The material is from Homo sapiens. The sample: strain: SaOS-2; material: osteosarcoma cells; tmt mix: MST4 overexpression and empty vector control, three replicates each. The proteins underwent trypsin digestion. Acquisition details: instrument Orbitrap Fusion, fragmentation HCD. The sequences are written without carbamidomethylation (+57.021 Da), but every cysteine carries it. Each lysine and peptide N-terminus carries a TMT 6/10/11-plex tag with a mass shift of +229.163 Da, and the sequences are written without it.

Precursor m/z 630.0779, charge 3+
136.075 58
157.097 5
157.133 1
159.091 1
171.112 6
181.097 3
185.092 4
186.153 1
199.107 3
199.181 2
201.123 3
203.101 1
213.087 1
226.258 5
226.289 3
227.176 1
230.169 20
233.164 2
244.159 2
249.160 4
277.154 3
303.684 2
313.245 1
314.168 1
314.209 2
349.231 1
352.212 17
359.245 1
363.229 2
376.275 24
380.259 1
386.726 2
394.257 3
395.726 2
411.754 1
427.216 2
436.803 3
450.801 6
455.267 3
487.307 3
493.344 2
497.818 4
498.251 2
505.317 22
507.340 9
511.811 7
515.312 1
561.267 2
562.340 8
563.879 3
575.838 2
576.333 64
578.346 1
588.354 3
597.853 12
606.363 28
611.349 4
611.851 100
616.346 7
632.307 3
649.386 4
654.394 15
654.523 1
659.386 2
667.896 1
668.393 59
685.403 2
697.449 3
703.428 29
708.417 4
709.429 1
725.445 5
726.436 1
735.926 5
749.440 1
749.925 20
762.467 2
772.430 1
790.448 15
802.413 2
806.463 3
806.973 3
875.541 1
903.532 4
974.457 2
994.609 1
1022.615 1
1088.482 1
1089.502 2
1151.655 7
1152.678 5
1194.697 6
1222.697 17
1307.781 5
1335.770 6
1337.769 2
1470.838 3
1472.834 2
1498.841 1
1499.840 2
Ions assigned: y1 +K (376.275), y3 +SW (649.386), y4 +L (762.467), y5 +L (875.541), b3(2+) +KEA (394.257), b4(2+) +L (450.801), b5(2+) +L (507.340), b6(2+) +L (563.879), y1-NH3 (359.245), W immonium (159.091), cleaved tag (230.169)
Candidates, best first:
1. KEALLLLSWK (probable, 90%)
Theoretical neutral mass: 1887.2166 Da
Precursor error: -2.5 ppm
Bonds covered: 6 of 9
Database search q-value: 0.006
From protein: Dipeptidyl peptidase 9 (DPP9, Q86TI2)
Location: 97-106
Protein's organism: Homo sapiens
Neutral mass: 1887.212 Da
Stretches of unproven order: K1-A3, S8-W9